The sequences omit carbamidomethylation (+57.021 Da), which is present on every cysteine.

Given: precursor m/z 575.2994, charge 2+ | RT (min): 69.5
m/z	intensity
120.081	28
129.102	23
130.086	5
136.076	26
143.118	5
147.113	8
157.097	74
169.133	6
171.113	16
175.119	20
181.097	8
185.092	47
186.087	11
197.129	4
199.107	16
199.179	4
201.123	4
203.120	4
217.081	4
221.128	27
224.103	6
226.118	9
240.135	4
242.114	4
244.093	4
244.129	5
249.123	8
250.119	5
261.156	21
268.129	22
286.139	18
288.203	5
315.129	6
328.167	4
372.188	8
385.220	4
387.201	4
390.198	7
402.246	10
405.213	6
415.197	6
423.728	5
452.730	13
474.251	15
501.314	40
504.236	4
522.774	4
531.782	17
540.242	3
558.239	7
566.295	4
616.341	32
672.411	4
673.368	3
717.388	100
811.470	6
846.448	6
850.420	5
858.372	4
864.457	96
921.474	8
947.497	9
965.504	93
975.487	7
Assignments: 175.119 (y1+ +R), 288.203 (y2+ +L), 402.246 (y3+ +N), 501.314 (y4+ +V), 616.341 (y5+ +D), 717.388 (y6+ +T), 864.457 (y7+ +F), 965.504 (y8+ +T), 531.782 (y9++ +P), 185.092 (b2+ +SP), 286.139 (b3+ +T), 975.487 (b9+), 385.220 (y3-NH3+), 846.448 (y7-H2O+), 423.728 (y7-H2O++), 947.497 (y8-H2O+), 474.251 (y8-H2O++), 522.774 (y9-H2O++), 268.129 (b3-H2O+), 415.197 (b4-H2O+), 157.097 (a2+), 566.295 (p-H2O++), 171.113 (PT-CO internal), 181.097 (PT-H2O internal), 199.107 (PT internal), 217.081 (TD internal), 221.128 (TF-CO internal), 249.123 (TF internal), 120.081 (imm. F)
Interpretation: SPTFTDVNLR
Confidence: very strong, 99%
Mods: none
Calculated monoisotopic mass: 1148.5826 Da
Precursor mass error: +1.4 ppm
Intensity explained: 75%
Bond coverage: 9 of 9
Organism: Dicentrarchus labrax
Cleavage: one end was not made by the enzyme
Residues the ladder does not order: none

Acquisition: The sample was obtained from Dicentrarchus labrax. The study characterises the serum proteome of European sea bass by shotgun proteomics and compares serum from fish vaccinated against red-spotted grouper nervous necrosis nodavirus (RGNNV) with serum from unvaccinated fish. The sample: material: blood serum. The protein sample was treated with trypsin for digestion. Instrument of acquisition: Orbitrap Exploris 480.